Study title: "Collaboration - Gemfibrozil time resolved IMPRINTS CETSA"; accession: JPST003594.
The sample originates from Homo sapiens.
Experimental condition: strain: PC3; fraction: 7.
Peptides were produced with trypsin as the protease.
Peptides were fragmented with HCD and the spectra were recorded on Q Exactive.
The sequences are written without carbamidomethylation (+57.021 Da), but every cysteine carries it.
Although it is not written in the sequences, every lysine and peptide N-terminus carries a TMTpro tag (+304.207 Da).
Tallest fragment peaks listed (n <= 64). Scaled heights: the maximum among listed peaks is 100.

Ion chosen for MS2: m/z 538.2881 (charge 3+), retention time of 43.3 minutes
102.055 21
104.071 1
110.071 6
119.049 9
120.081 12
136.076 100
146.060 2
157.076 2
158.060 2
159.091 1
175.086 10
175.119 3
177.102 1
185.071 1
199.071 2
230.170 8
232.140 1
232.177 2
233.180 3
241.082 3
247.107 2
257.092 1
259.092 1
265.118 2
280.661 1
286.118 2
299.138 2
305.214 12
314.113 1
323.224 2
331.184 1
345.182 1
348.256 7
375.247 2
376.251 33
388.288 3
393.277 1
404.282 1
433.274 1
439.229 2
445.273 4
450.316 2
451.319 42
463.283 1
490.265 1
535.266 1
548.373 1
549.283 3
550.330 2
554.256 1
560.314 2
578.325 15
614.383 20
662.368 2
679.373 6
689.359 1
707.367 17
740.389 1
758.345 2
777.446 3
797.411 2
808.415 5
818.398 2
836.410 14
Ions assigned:
451.319 → y1 +K
614.383 → y2 +Y
777.446 → y3 +Y
376.251 → b1 +A
578.325 → b2 +W(ox)
707.367 → b3 +E
836.410 → b4 +E
560.314 → b2-H2O
689.359 → b3-H2O
818.398 → b4-H2O
348.256 → a1
550.330 → a2
679.373 → a3
808.415 → a4
241.082 → internal-EE-H2O
259.092 → internal-EE
102.055 → Imm-E
136.076 → Imm-Y
159.091 → Imm-W
305.214 → tag ion
Possible identities:
  AW(ox)EEYYK (0.90)
Mods: oxidation on W2 | Chemical formula: C64[13C]14H111N11[15N]4O21 | Precursor error: -0.3 ppm | Backbone bonds with an ion: 6 of 6 | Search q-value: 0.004 | Measured neutral mass: 1611.842 Da | Order not fixed by the main ion series: none